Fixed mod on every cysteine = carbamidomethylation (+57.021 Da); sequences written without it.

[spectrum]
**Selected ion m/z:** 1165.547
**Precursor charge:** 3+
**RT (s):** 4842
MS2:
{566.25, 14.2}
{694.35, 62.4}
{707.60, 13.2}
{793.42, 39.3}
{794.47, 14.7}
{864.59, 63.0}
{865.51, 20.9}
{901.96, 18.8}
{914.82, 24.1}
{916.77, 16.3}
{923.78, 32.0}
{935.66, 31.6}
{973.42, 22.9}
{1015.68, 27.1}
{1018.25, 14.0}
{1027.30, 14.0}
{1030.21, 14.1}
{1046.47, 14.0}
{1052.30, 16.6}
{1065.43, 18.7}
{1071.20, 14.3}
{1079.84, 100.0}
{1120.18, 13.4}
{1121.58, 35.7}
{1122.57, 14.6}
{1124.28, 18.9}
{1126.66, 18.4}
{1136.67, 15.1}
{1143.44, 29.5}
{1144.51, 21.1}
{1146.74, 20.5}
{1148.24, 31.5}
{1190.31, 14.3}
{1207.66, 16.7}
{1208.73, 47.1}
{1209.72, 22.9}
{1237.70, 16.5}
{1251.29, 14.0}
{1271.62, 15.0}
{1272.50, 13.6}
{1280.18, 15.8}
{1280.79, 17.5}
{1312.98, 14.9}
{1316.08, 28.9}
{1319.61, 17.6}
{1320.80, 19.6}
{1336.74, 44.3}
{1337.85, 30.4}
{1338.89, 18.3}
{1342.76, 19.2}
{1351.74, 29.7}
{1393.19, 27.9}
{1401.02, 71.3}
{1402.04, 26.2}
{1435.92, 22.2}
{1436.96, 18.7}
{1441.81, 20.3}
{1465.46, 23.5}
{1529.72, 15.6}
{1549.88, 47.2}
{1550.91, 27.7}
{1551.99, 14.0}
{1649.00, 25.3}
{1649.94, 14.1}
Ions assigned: 566.25 -> y4, 694.35 -> y5, 793.42 -> y6, 864.59 -> y7, 935.66 -> y8, 1121.58 -> y10, 1208.73 -> y11, 1336.74 -> y12, 1435.92 -> y13, 1549.88 -> y14, 1649.00 -> y15, 1237.70 -> b10, 1441.81 -> b12, 923.78 -> b15^2, 1280.79 -> b22^2, 1351.74 -> b24^2, 1401.02 -> b25^2, 1465.46 -> b26^2, 1529.72 -> b27^2, 1071.20 -> b18-H2O^2, 1342.76 -> b24-H2O^2, 794.47 -> y6 iso1, 865.51 -> y7 iso1, 1209.72 -> y11 iso1, 1337.85 -> y12 iso1, 1436.96 -> y13 iso1, 1550.91 -> y14 iso1, 1649.94 -> y15 iso1
Proposed sequence: LAYEINDFRDGFYQ(+0.98)IVNVQSDAAAVQEFDR (weak); or LAYEINDFR(+0.98)DGFYQIVNVQSDAAAVQEFDR (very weak); or LAYEIN(+0.98)DFRDGFYQIVNVQSDAAAVQEFDR (very weak)
Organism: Bacillus subtilis

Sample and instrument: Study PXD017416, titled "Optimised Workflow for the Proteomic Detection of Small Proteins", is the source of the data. Biological source: Bacillus subtilis subsp. subtilis str. 168. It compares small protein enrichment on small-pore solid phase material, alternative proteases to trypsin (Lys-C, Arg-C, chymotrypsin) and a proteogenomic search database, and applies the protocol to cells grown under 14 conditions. Conditions of this sample: strain: 168 trp+; material: cells (intracellular proteins); extract: Arg-C digest; method: LTQ Orbitrap Elite, CID. Proteolytic enzyme: trypsin. The spectra were recorded with CID fragmentation. Fragment tolerance: 0.5 m/z.